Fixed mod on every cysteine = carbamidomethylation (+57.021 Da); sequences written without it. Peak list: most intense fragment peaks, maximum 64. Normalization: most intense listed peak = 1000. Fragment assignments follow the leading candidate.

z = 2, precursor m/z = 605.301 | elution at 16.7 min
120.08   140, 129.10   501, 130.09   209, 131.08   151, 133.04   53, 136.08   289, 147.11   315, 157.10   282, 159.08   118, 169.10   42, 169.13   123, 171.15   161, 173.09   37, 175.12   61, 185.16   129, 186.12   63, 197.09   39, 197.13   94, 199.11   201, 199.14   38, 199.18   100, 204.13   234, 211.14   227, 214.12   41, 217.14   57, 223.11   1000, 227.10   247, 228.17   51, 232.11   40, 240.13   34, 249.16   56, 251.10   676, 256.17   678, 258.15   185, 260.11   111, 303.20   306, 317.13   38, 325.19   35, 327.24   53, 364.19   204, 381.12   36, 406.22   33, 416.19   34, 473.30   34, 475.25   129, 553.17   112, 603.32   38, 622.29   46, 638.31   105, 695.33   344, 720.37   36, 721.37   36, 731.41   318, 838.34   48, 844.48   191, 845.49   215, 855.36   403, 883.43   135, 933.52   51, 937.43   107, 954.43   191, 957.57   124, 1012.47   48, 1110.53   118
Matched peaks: 147.11 = y1, 204.13 = y2, 303.20 = y3, 475.25 = y5, 638.31 = y6, 695.33 = y7, 855.36 = y8, 954.43 = y9, 1110.53 = y11, 157.10 = b2, 256.17 = b3, 130.09 = y1-NH3, 186.12 = y2-H2O, 838.34 = y8-NH3, 129.10 = a2, 228.17 = a3, 171.15 = VV-CO internal, 199.14 = VV internal, 232.11 = VC-CO internal, 260.11 = VC internal, 317.13 = VCG internal, 381.12 = CGY internal, 416.19 = GVVC internal, 133.04 = immonium C(cam), 136.08 = immonium Y
Call: VGVVCGYGDVGK
Estimated confidence: near certain, 99%
Molecular formula: C52H84N14O17S; Calculated monoisotopic mass: 1208.5860 Da; Explained intensity: 46%; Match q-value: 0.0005

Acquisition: Peptides were generated by digestion with trypsin. The instrument was Q Exactive.